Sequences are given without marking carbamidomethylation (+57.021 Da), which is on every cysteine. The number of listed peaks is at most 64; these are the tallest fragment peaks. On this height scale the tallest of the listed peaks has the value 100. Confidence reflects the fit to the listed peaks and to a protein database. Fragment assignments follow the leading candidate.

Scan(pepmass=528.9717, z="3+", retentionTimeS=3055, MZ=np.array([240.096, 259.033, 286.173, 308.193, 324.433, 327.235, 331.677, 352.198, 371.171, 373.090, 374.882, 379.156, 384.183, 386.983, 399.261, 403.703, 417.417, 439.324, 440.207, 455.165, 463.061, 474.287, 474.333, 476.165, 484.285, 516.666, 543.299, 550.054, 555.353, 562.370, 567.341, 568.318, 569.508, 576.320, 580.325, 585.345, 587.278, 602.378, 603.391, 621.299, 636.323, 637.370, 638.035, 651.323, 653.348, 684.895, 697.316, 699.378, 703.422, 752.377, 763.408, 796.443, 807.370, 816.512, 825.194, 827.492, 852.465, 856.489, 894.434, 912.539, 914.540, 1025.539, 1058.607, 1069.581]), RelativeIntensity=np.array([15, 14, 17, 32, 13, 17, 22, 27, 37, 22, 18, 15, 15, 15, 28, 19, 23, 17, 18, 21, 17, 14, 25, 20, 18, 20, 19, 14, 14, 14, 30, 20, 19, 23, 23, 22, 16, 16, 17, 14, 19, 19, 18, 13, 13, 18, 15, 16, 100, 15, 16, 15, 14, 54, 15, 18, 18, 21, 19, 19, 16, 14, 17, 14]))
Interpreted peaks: y4 474.333, y5 602.378, y6 703.422, y7 816.512, y9 1058.607, b3 286.173, b4 399.261, y5-17 585.345, y8-18 912.539, b6-18 637.370, b7-17 752.377
Call: LATIQQNLTQLTLK
How sure: strong
Formula: C70H125N19O22
Monoisotopic mass: 1583.9247 Da
Error: -19.8 ppm
Intensity explained: 25%
Bonds covered: 7 of 13
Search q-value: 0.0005
Neutral mass: 1583.893 Da

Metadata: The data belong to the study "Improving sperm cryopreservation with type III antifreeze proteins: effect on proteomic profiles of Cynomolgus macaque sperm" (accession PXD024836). Sample conditions: organism: Macaca fascicularis; material: sperm. Protease used: trypsin. The instrument was timsTOF Pro.